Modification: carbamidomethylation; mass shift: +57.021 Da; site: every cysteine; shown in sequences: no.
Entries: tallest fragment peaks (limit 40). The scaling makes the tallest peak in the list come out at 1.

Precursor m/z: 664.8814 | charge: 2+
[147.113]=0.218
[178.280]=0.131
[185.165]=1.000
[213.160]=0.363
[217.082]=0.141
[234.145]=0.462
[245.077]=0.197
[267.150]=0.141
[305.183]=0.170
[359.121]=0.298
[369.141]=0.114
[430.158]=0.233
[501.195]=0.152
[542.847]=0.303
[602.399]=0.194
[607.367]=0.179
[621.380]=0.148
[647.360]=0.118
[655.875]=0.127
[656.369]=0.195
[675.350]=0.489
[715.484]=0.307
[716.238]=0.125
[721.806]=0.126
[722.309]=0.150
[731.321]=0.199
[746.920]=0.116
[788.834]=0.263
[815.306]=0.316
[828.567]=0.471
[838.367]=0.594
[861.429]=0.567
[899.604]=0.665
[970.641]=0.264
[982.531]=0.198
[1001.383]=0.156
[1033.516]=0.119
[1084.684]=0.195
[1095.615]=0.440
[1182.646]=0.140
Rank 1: DENAALIRVISK [99%]
Chemical formula: C57H101N17O19; Monoisotopic mass: 1327.7460 Da; Precursor mass error: +1.7 ppm; Order taken from the database: R8-V9
Annotation:
147.113: y(1)
185.165: VI-CO internal
213.160: VI internal
217.082: a(2)
234.145: y(2)
245.077: b(2)
359.121: b(3)
430.158: b(4)
501.195: b(5)
542.847: y(10)²⁺
602.399: y(5)
607.367: y(11)²⁺
655.875: p-H2O²⁺
656.369: p-NH3²⁺
715.484: y(6)
828.567: y(7)
899.604: y(8)
970.641: y(9)
982.531: b(9)
1084.684: y(10)
1095.615: b(10)
1182.646: b(11)

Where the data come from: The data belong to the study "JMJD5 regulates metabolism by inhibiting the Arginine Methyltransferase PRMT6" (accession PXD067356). Organisms in this study: Homo sapiens and Mus musculus. Conditions of this sample: genotype: JMJD5 catalytically dead mutant. Enzyme: trypsin. Fragmentation: HCD; instrument: Orbitrap Fusion Lumos.